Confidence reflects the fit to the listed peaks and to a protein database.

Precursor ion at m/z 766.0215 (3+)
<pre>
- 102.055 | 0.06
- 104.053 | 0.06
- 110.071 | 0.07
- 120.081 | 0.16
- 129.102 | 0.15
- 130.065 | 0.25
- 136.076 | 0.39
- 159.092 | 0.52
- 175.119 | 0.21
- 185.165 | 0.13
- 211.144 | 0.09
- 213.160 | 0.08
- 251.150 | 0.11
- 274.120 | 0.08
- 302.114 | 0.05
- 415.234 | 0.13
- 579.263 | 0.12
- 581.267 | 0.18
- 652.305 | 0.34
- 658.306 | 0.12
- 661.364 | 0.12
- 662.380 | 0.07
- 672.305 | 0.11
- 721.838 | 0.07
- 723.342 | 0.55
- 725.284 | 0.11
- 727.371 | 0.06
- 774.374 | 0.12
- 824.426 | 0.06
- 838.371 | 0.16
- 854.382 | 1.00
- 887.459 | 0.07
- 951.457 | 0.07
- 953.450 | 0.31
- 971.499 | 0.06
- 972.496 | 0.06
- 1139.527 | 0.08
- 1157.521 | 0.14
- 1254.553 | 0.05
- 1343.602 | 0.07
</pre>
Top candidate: KKNPDGSWEDWVMAAYQDR (99%)
Molecular formula: C101H146N28O32S
Monoisotopic mass: 2295.0379 Da
Precursor mass error: +2.1 ppm
Explained intensity: 69%
Precursor neutral mass: 2295.043 Da
Residues the ladder does not order: N3-S7, W8-E9, Y16-D18
Ions assigned: 102.055 is imm E | 104.053 is imm M | 129.102 is b2²⁺ | 136.076 is imm Y | 159.092 is imm W | 175.119 is y1 | 274.120 is internal-SW | 302.114 is internal-DW | 579.263 is b10²⁺ | 581.267 is y4 | 652.305 is y5 | 672.305 is b11²⁺ | 721.838 is b12²⁺ | 723.342 is y6 | 727.371 is b7 | 854.382 is y7 | 953.450 is y8 | 1139.527 is y9 | 1157.521 is b10 | 1254.553 is y10 | 1343.602 is b11

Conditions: The digestion used trypsin. The mass spectrometer used for acquisition was Orbitrap Exploris 480.